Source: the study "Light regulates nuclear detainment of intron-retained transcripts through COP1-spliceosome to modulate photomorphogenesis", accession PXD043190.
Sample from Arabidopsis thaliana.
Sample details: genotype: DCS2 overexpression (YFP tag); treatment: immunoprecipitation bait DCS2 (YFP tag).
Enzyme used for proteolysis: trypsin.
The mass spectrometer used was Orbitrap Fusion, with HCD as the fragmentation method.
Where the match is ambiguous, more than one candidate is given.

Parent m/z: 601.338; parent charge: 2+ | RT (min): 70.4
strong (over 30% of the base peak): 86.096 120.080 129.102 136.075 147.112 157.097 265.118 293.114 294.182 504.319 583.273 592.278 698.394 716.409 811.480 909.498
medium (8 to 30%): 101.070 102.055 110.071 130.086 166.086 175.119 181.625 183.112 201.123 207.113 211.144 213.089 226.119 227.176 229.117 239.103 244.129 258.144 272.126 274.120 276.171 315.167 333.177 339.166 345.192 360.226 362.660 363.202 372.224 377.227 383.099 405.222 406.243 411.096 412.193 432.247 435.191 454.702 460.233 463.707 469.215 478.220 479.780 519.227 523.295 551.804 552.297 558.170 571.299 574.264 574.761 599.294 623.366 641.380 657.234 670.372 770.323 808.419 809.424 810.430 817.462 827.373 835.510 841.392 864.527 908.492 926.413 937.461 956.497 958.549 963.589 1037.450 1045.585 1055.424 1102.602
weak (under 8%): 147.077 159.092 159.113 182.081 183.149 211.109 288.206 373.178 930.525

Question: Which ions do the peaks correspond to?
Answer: 147.112 = y1 +K, 294.182 = y2 +F, 504.319 = y4 +PI, 641.380 = y5 +H, 698.394 = y6 +G, 811.480 = y7 +L, 406.243 = y7(2+), 958.549 = y8 +F, 479.780 = y8(2+), 1045.585 = y9 +S, 523.295 = y9(2+), 1102.602 = y10 +G, 551.804 = y10(2+), 157.097 = b2 +VG, 244.129 = b3 +S, 908.492 = b9, 130.086 = y1-NH3, 276.171 = y2-H2O, 226.119 = b3-H2O, 129.102 = a2, 405.222 = int LGHP, 86.096 = imm(L/I), 110.071 = imm(H), 120.080 = imm(F)

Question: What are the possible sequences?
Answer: VGSFLGHPIFK
Confidence: 99%
Alternatives: none in contention

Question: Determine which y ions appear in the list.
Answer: y1, y2, y4, y5, y6, y7, y8, y9 and y10.

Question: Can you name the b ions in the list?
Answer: b2, b3 and b9.

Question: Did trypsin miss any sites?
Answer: Missed sites: 0.

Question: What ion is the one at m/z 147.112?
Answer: m/z 147.112 is due to y1, that is, the last residue (K), charge 1+.